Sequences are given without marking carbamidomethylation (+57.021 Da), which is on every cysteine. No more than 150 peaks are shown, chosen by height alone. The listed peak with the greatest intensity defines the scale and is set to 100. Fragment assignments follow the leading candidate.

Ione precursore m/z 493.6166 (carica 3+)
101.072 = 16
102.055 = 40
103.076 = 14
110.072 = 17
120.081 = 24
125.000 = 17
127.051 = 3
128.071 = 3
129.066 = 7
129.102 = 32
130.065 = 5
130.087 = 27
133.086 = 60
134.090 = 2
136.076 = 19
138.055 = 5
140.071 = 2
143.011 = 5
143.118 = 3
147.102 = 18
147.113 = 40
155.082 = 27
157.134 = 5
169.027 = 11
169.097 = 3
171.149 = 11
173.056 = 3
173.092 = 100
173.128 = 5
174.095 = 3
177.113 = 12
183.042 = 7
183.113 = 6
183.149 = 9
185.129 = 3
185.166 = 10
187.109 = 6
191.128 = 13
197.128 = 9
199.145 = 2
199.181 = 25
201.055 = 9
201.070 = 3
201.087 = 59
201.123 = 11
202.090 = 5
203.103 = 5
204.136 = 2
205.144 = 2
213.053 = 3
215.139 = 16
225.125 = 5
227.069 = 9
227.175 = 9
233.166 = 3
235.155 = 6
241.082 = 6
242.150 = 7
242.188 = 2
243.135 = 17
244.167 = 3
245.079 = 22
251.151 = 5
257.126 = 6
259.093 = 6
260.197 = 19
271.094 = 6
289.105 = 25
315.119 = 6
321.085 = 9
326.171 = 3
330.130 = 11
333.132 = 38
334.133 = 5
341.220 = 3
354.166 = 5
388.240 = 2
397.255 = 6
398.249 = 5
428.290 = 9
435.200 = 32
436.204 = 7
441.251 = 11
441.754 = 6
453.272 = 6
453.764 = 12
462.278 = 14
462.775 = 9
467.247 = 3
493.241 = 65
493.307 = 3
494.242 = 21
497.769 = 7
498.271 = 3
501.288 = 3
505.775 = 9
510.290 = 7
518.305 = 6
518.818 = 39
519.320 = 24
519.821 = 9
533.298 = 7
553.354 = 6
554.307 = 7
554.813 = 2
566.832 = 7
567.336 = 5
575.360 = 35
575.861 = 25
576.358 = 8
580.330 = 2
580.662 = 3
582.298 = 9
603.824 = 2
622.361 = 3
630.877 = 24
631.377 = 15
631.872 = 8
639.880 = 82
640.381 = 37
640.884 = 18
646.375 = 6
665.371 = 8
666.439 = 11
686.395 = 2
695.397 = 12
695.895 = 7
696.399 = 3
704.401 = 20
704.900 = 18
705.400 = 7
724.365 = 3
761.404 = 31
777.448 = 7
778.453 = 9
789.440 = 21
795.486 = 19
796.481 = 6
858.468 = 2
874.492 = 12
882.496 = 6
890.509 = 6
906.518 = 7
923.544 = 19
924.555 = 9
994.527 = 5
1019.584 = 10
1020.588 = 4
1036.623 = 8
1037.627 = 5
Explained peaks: 101.07 imm. Q, 102.06 imm. E, 110.07 imm. H, 129.10 y1-H2O, 130.09 y1-NH3, 147.11 y1, 173.09 a2, 174.10 a2 isotope, 199.18 LL-CO internal, 201.09 b2, 202.09 b2 isotope, 215.14 EL-CO internal, 225.13 EL-H2O internal, 227.18 LL internal, 241.08 EE-H2O internal, 242.15 LQ internal, 242.19 y2-H2O, 243.14 EL internal, 251.15 HL internal, 259.09 EE internal, 260.20 y2, 330.13 b3, 397.26 y3, 398.25 y6++, 453.27 y7-H2O++, 453.76 y7-NH3++, 462.28 y7++, 518.82 y8++, 519.32 y8++ isotope, 519.82 y8++ 2nd isotope, 553.35 y4, 575.36 y9++, 575.86 y9++ isotope, 576.36 y9++ 2nd isotope, 630.88 y10-H2O++, 631.38 y10-H2O++ isotope, 639.88 y10++, 640.38 y10++ isotope, 640.88 y10++ 2nd isotope, 666.44 y5, 695.40 y11-H2O++, 695.90 y11-H2O++ isotope, 696.40 y11-H2O++ 2nd isotope, 704.40 y11++, 704.90 y11++ isotope, 705.40 y11++ 2nd isotope, 778.45 y6-NH3, 795.49 y6, 906.52 y7-NH3, 923.54 y7, 924.56 y7 isotope, 1036.62 y8, 1037.63 y8 isotope
Call: AEELLQELRHLK (99%)
Monoisotopic mass: 1477.8253 Da; Precursor error: +1.8 ppm; Explained intensity: 52%; Protein match: Liprin-beta-2 (PPFIBP2, Q8ND30); Protein positions: 205-216; Taxon: Homo sapiens; Measured neutral mass: 1477.828 Da; Order not fixed by the main ion series: none

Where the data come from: The specimen is from Homo sapiens. Recorded for this sample: method: Q Exactive, LC-MS/MS. Digestion of the proteins employed trypsin. Fragmented by HCD.